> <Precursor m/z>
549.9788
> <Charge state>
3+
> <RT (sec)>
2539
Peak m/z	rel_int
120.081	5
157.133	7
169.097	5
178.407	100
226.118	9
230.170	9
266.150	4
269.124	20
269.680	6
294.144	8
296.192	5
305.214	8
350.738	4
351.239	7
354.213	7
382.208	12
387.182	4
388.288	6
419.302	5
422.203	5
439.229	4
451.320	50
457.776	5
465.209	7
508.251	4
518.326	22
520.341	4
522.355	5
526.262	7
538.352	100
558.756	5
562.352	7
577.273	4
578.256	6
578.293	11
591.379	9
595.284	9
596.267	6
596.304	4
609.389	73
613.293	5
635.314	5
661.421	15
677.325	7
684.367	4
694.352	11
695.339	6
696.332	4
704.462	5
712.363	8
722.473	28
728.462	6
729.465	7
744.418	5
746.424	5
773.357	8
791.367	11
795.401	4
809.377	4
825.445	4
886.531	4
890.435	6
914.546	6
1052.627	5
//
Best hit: (+42.01)-ATPGNLGSSVLASK(+304.21) (prob. 90%)
PTMs: acetylation on the N-terminus and a TMTpro tag on K14
Formula: C65[13C]7H123N17[15N]2O24
Calculated mass: 1646.9164 Da
Mass error: -1.1 ppm
Share of listed intensity explained: 50%
Bonds covered: 5 of 13
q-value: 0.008
Source protein: Phosphatidylinositol 5-phosphate 4-kinase type-2 alpha (PIP4K2A, P48426)
Position in protein: 2-15
Observed mass: 1646.915 Da
Matched peaks: 269.124 -> int PGN, 269.680 -> y2++, 294.144 -> b3-H2O, 296.192 -> y3-H2O++, 305.214 -> whole tag, 382.208 -> int PGNL, 439.229 -> int PGNLG, 451.320 -> y1, 465.209 -> b5-H2O, 520.341 -> y2-H2O, 526.262 -> int PGNLGS, 538.352 -> y2, 578.293 -> b6-H2O, 591.379 -> y3-H2O, 596.304 -> b6, 609.389 -> y3, 635.314 -> b7-H2O, 704.462 -> y4-H2O, 722.473 -> y4, 809.377 -> b9-H2O, 1052.627 -> y8

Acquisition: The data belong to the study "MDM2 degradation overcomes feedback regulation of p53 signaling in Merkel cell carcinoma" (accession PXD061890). This one is from Homo sapiens. The digest was prepared with trypsin. Mass spectrometer Orbitrap Fusion Lumos, fragmentation HCD.